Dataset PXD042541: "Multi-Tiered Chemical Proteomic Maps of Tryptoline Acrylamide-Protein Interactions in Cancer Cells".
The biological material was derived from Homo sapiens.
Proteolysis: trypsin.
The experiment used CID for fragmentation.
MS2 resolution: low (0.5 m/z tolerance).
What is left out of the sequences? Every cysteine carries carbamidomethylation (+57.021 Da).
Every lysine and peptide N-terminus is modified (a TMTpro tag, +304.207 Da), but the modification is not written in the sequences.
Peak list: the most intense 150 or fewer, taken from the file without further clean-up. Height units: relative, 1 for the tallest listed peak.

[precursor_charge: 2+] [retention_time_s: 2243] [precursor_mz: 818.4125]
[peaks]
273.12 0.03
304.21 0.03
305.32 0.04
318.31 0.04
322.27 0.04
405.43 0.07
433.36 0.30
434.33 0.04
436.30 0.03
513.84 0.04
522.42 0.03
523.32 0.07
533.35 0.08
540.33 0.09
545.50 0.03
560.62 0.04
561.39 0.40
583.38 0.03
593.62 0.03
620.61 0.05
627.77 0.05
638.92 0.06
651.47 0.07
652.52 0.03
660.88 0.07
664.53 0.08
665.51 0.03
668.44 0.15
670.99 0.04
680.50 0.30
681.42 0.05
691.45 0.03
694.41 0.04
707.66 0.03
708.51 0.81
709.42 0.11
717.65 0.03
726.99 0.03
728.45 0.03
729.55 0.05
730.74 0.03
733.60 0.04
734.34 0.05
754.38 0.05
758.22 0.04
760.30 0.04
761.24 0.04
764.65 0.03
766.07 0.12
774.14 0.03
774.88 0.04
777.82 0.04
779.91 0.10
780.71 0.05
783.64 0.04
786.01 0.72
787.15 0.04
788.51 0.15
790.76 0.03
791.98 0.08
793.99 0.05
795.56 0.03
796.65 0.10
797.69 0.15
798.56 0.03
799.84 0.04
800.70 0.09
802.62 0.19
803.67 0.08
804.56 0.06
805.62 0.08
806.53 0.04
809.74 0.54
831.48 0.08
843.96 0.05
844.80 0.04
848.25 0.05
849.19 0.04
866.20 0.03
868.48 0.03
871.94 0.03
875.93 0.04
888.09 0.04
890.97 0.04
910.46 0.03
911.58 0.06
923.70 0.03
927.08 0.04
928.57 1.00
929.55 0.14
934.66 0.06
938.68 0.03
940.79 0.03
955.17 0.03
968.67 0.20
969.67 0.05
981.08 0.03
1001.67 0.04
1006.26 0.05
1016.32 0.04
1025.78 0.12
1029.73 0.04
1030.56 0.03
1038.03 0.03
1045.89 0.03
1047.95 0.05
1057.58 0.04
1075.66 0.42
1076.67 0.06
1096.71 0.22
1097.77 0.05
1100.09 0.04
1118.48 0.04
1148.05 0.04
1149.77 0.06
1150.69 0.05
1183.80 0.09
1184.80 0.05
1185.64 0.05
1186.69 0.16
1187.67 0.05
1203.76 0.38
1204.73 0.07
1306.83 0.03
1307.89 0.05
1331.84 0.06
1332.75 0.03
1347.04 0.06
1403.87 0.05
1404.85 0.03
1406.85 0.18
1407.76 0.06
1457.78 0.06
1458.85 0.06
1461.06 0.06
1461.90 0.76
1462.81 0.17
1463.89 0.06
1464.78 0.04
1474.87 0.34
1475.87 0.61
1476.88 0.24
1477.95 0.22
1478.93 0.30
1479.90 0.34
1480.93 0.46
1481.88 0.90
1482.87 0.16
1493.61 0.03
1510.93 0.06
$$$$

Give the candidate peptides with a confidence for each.
QQFPYGASYDR
Assignment confidence: 99%
Lower-ranked matches: n/a

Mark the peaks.
540.33 y4
668.44 y6
831.48 y7
928.57 y8
1075.66 y9
1203.76 y10
433.36 b1
561.39 b2
708.51 b3
805.62 b4
968.67 b5
1025.78 b6
1096.71 b7
1183.80 b8
1461.90 b10
436.30 y3-NH3
523.32 y4-NH3
1057.58 y9-H2O
1185.64 y10-H2O
1186.69 y10-NH3
691.45 b3-NH3
788.51 b4-NH3
405.43 a1
533.35 a2
680.50 a3
809.74 prec-H2O(2+)
434.33 b1 isotope
709.42 b3 isotope
806.53 b4 isotope
929.55 y8 isotope
969.67 b5 isotope
1076.67 y9 isotope
1097.77 b7 isotope
1184.80 b8 isotope
1187.67 y10-NH3 isotope
1204.73 y10 isotope
1462.81 b10 isotope

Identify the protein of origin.
AT-rich interactive domain-containing protein 1B (ARID1B, Q8NFD5), residues 1397 to 1407.

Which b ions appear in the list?
b1, b2, b3, b4, b5, b6, b7, b8 and b10.

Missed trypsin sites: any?
No missed sites.

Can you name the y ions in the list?
y4, y6, y7, y8, y9 and y10.